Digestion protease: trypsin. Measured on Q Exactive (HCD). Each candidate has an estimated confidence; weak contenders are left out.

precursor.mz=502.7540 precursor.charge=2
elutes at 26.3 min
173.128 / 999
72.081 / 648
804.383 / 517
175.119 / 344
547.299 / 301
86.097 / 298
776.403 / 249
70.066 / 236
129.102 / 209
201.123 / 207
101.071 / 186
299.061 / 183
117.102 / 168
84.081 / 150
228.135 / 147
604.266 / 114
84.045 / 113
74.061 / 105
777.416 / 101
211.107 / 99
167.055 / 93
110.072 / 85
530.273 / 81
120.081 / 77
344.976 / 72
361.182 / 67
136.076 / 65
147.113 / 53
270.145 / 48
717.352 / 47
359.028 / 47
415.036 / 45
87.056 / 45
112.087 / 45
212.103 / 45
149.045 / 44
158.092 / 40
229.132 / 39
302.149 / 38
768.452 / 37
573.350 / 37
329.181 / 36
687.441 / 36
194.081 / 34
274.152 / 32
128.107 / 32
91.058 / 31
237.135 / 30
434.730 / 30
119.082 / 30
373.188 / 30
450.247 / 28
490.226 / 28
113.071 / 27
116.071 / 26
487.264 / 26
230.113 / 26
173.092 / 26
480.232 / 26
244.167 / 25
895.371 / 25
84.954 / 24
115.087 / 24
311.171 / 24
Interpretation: TVSLNEADR, probability 0.99
Precursor mass error: +0.0 ppm | Backbone bonds with an ion: 6 of 8 | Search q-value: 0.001 | Stretches of unproven order: T1-V2, A7-D8
Annotated peaks: 175.119 = y1 +R | 361.182 = y3 +AD | 490.226 = y4 +E | 604.266 = y5 +N | 717.352 = y6 +L | 804.383 = y7 +S | 201.123 = b2 +TV | 158.092 = y1-NH3 | 270.145 = b3-H2O | 74.061 = a1 | 173.128 = a2 | 228.135 = LN internal | 72.081 = V immonium | 84.045 = E-H2O immonium | 86.097 = L/I immonium | 87.056 = N immonium | 112.087 = R-NH3 immonium